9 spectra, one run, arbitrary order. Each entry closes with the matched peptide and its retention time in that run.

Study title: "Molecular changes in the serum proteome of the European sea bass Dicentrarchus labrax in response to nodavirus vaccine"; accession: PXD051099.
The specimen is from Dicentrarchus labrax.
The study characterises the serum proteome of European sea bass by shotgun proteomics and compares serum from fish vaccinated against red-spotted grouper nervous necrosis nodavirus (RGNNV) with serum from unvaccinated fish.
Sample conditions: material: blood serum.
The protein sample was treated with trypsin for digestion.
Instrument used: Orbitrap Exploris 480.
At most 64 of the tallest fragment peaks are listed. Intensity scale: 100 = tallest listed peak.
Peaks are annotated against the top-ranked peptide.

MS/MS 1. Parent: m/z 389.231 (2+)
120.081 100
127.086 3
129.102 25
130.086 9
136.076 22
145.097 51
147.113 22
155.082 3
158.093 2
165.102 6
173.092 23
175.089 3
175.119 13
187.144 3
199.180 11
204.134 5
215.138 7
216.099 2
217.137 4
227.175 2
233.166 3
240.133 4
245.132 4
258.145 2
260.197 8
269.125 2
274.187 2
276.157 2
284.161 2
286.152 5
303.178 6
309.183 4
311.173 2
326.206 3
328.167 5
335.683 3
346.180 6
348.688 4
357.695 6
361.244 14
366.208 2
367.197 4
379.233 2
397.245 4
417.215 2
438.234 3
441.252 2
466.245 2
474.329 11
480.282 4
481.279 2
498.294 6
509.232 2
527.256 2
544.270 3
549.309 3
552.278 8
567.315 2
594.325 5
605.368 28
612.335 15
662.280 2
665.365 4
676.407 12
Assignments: 147.113 -> y1; 260.197 -> y2; 361.244 -> y3; 474.329 -> y4; 605.368 -> y5; 676.407 -> y6; 173.092 -> b2; 417.215 -> b4; 129.102 -> y1-H2O; 130.086 -> y1-NH3; 155.082 -> b2-H2O; 145.097 -> a2; 328.167 -> int MIT-H2O; 346.180 -> int MIT
Peptide matches:
1. TAMITLK (confidence 0.99)
Retention time: 36.1 min

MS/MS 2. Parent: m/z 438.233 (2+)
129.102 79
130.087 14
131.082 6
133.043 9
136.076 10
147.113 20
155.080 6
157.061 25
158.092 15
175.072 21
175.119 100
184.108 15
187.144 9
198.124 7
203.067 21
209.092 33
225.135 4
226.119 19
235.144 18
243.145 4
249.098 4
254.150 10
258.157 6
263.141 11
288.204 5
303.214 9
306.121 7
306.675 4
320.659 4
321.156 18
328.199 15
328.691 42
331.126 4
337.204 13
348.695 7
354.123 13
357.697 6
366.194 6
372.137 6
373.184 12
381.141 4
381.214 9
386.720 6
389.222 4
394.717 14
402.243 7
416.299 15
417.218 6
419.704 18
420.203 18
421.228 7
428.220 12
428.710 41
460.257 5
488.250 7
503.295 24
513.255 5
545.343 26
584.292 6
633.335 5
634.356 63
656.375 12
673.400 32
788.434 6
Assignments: 147.113 -> y1; 303.214 -> y2; 416.299 -> y3; 545.343 -> y4; 673.400 -> y5; 337.204 -> y5 2+; 788.434 -> y6; 394.717 -> y6 2+; 203.067 -> b2; 331.126 -> b3; 129.102 -> y1-H2O; 130.087 -> y1-NH3; 656.375 -> y5-NH3; 328.199 -> y5-H2O 2+; 328.691 -> y5-NH3 2+; 175.072 -> a2
Peptide matches:
1. SDQELRK (confidence 0.99)
Retention time: 14.0 min

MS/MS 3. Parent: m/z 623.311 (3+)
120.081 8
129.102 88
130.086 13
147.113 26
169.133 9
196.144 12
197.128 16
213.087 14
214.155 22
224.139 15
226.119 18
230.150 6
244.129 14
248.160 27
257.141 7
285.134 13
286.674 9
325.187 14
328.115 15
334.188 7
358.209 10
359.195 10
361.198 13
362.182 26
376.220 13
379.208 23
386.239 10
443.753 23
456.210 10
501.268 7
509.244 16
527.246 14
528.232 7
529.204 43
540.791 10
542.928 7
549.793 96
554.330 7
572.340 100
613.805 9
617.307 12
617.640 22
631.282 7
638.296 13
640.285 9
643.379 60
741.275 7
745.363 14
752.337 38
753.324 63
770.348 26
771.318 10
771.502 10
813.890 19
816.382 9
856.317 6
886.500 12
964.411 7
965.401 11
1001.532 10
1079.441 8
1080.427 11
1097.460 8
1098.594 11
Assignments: 147.113 -> y1; 248.160 -> y2; 376.220 -> y3; 572.340 -> y5; 286.674 -> y5 2+; 643.379 -> y6; 386.239 -> y7 2+; 886.500 -> y8; 443.753 -> y8 2+; 1001.532 -> y9; 501.268 -> y9 2+; 549.793 -> y10 2+; 745.363 -> y13 2+; 813.890 -> y14 2+; 542.928 -> y14 3+; 379.208 -> b3; 770.348 -> b6; 1097.460 -> b9; 129.102 -> y1-H2O; 130.086 -> y1-NH3; 230.150 -> y2-H2O; 358.209 -> y3-H2O; 359.195 -> y3-NH3; 554.330 -> y5-H2O; 540.791 -> y10-H2O 2+; 224.139 -> b2-H2O; 361.198 -> b3-H2O; 362.182 -> b3-NH3; 638.296 -> b5-NH3; 752.337 -> b6-H2O; 753.324 -> b6-NH3; 964.411 -> b8-H2O; 965.401 -> b8-NH3; 1079.441 -> b9-H2O; 1080.427 -> b9-NH3; 640.285 -> b11-NH3 2+; 214.155 -> a2; 617.307 -> p-H2O 3+; 617.640 -> p-NH3 3+; 169.133 -> int PV-CO; 197.128 -> int PV; 213.087 -> int DP; 244.129 -> int DK; 257.141 -> int HF-CO; 285.134 -> int HF; 325.187 -> int PVQ; 328.115 -> int DPD; 456.210 -> int PDDK; 527.246 -> int PDDKA; 529.204 -> int HFED; 120.081 -> immonium F
Peptide matches:
1. QLHFEDPDDKAPVQTK (confidence 0.99)
Retention time: 31.4 min

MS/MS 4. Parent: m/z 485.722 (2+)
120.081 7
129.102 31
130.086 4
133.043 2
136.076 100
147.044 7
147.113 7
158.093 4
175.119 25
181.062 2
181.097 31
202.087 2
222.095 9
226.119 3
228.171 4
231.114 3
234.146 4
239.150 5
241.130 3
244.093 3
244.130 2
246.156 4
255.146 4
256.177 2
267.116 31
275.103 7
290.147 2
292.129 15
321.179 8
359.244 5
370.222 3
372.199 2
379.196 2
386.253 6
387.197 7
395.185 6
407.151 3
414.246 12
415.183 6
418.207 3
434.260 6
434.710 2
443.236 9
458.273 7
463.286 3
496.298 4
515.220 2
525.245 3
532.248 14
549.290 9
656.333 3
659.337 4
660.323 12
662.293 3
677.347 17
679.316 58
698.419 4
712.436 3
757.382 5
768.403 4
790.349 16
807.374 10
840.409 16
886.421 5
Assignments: 175.119 -> y1; 290.147 -> y2; 418.207 -> y3; 532.248 -> y4; 679.316 -> y5; 807.374 -> y6; 292.129 -> b2; 158.093 -> y1-NH3; 515.220 -> y4-NH3; 662.293 -> y5-NH3; 790.349 -> y6-NH3; 395.185 -> y6-H2O 2+; 275.103 -> b2-NH3; 244.093 -> int QD; 120.081 -> immonium F; 136.076 -> immonium Y
Peptide matches:
1. YQFNQDR (confidence 0.99)
Probably co-isolated: MYQDLSSK [z=2] - 147.113 -> y1; 234.146 -> y2; 321.179 -> y3; 434.260 -> y4; 549.290 -> y5; 677.347 -> y6; 840.409 -> y7
Retention time: 24.1 min

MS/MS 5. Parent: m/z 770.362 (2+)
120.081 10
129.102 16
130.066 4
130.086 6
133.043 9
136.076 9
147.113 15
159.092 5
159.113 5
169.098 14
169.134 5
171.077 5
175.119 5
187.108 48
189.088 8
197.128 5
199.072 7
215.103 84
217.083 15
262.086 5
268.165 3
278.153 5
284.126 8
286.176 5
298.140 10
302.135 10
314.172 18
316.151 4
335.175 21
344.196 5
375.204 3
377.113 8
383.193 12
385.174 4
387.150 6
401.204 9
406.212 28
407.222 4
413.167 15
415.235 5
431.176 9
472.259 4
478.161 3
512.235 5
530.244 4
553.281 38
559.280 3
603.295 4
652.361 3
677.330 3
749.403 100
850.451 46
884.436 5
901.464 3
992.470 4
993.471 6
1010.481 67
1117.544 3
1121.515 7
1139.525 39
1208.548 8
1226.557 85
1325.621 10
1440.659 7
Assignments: 147.113 -> y1; 278.153 -> y2; 335.175 -> y3; 406.212 -> y4; 553.281 -> y5; 749.403 -> y7; 375.204 -> y7 2+; 850.451 -> y8; 1010.481 -> y9; 1139.525 -> y10; 1226.557 -> y11; 1325.621 -> y12; 1440.659 -> y13; 215.103 -> b2; 314.172 -> b3; 401.204 -> b4; 530.244 -> b5; 129.102 -> y1-H2O; 130.086 -> y1-NH3; 992.470 -> y9-H2O; 1121.515 -> y10-H2O; 1208.548 -> y11-H2O; 383.193 -> b4-H2O; 512.235 -> b5-H2O; 187.108 -> a2; 286.176 -> a3; 169.134 -> int PV-CO; 189.088 -> int SE-CO; 197.128 -> int PV; 199.072 -> int SE-H2O; 217.083 -> int SE; 262.086 -> int C[+57.0215]T; 284.126 -> int DVS-H2O; 298.140 -> int VSE-H2O; 302.135 -> int DVS; 316.151 -> int VSE; 344.196 -> int PVF; 377.113 -> int SEC[+57.0215]; 415.235 -> int PVFA; 431.176 -> int DVSE; 472.259 -> int PVFAG; 478.161 -> int SEC[+57.0215]T; 603.295 -> int PVFAGM; 120.081 -> immonium F; 133.043 -> immonium C(cam)
Peptide matches:
1. VDVSEC[+57.0215]TPVFAGMK (confidence 0.99)
Retention time: 63.0 min

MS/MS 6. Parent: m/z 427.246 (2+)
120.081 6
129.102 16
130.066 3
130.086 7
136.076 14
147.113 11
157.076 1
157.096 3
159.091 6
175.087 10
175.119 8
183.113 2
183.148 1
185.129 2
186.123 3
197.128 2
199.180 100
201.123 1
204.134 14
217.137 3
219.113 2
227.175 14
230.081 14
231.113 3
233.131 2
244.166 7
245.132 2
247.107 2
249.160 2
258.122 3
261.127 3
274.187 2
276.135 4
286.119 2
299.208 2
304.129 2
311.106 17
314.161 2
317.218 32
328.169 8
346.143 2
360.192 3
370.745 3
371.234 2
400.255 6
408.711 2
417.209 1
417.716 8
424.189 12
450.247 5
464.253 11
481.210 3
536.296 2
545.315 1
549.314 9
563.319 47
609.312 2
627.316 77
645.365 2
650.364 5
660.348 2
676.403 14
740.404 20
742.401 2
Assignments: 147.113 -> y1; 204.134 -> y2; 317.218 -> y3; 464.253 -> y4; 627.316 -> y5; 314.161 -> y5 2+; 740.404 -> y6; 227.175 -> b2; 650.364 -> b5; 129.102 -> y1-H2O; 130.086 -> y1-NH3; 186.123 -> y2-H2O; 299.208 -> y3-H2O; 400.255 -> y4-CH4SO; 563.319 -> y5-CH4SO; 676.403 -> y6-CH4SO; 199.180 -> a2; 233.131 -> int M[+15.9949]L-CO; 261.127 -> int M[+15.9949]L; 311.106 -> int YM[+15.9949]; 424.189 -> int IYM[+15.9949]; 481.210 -> int YM[+15.9949]LG; 136.076 -> immonium Y
Peptide matches:
1. LIYM[+15.9949]LGK (confidence 0.99)
Retention time: 42.3 min

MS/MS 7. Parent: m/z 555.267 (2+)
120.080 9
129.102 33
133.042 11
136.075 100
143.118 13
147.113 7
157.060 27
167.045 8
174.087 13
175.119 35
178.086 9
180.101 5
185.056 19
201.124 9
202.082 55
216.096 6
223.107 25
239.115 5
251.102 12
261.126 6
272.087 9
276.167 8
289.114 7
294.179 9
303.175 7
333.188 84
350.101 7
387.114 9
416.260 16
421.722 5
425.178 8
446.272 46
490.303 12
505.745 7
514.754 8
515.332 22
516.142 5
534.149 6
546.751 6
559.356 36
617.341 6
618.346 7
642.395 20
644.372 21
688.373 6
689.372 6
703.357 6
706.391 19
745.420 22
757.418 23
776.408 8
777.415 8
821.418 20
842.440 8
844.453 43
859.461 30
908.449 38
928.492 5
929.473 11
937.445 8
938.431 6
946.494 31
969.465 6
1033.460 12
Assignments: 175.119 -> y1; 276.167 -> y2; 333.188 -> y3; 446.272 -> y4; 559.356 -> y5; 706.391 -> y6; 821.418 -> y7; 908.449 -> y8; 202.082 -> b2; 289.114 -> b3; 642.395 -> y6-CH4SO; 689.372 -> y6-NH3; 757.418 -> y7-CH4SO; 844.453 -> y8-CH4SO; 185.056 -> b2-NH3; 272.087 -> b3-NH3; 387.114 -> b4-NH3; 534.149 -> b5-NH3; 174.087 -> a2; 546.751 -> p-NH3 2+; 350.101 -> int SDM[+15.9949]
Peptide matches:
1. SNSDM[+15.9949]LIGTR (confidence 0.99)
Probably co-isolated: YSNTEVLQR [z=2] - 251.102 -> b2; 303.175 -> y2; 416.260 -> y3; 515.332 -> y4; 644.372 -> y5; 745.420 -> y6; 859.461 -> y7; 946.494 -> y8
Retention time: 27.1 min

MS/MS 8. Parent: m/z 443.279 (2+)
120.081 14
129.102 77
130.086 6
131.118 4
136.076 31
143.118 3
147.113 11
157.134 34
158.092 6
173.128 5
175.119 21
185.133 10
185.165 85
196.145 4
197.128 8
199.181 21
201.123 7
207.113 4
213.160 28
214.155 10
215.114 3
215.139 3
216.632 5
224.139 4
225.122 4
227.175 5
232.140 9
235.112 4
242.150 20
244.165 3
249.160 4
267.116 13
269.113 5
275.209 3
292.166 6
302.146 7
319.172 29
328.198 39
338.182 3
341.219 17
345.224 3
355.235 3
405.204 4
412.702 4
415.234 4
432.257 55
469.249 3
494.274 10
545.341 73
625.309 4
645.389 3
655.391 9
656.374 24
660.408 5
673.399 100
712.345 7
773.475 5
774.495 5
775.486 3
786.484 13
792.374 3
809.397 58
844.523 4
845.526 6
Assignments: 175.119 -> y1; 232.140 -> y2; 319.172 -> y3; 432.257 -> y4; 216.632 -> y4 2+; 545.341 -> y5; 673.399 -> y6; 786.484 -> y7; 213.160 -> b2; 341.219 -> b3; 158.092 -> y1-NH3; 215.114 -> y2-NH3; 302.146 -> y3-NH3; 415.234 -> y4-NH3; 655.391 -> y6-H2O; 656.374 -> y6-NH3; 328.198 -> y6-H2O 2+; 185.165 -> a2; 173.128 -> int IS-CO; 199.181 -> int II-CO; 201.123 -> int IS; 214.155 -> int LQ-CO; 227.175 -> int II; 242.150 -> int LQ; 355.235 -> int LQI
Peptide matches:
1. VLQIISGR (confidence 0.99)
Retention time: 41.6 min

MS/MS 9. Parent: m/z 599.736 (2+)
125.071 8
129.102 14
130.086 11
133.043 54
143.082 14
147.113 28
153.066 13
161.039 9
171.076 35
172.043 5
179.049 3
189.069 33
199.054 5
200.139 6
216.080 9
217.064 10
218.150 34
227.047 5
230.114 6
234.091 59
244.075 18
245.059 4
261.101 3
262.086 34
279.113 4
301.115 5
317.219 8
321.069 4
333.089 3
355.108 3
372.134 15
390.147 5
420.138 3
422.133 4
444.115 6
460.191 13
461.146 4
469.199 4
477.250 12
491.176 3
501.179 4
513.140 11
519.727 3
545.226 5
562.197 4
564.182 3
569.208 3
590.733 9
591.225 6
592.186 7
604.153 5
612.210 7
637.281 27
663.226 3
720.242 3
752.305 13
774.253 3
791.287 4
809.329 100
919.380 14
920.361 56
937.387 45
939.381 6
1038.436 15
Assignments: 147.113 -> y1; 218.150 -> y2; 317.219 -> y3; 477.250 -> y4; 637.281 -> y5; 752.305 -> y6; 809.329 -> y7; 937.387 -> y8; 469.199 -> y8 2+; 1038.436 -> y9; 262.086 -> b2; 390.147 -> b3; 562.197 -> b5; 129.102 -> y1-H2O; 130.086 -> y1-NH3; 200.139 -> y2-H2O; 919.380 -> y8-H2O; 920.361 -> y8-NH3; 460.191 -> y8-H2O 2+; 244.075 -> b2-H2O; 372.134 -> b3-H2O; 133.043 -> a1; 234.091 -> a2; 590.733 -> p-H2O 2+; 591.225 -> p-NH3 2+; 230.114 -> int TQ; 301.115 -> int QGD; 321.069 -> int C[+57.0215]C[+57.0215]; 333.089 -> int GDC[+57.0215]; 420.138 -> int C[+57.0215]C[+57.0215]V; 461.146 -> int QGDC[+57.0215]; 491.176 -> int C[+57.0215]C[+57.0215]VA
Peptide matches:
1. C[+57.0215]TQGDC[+57.0215]C[+57.0215]VAK (confidence 0.99)
Retention time: 14.4 min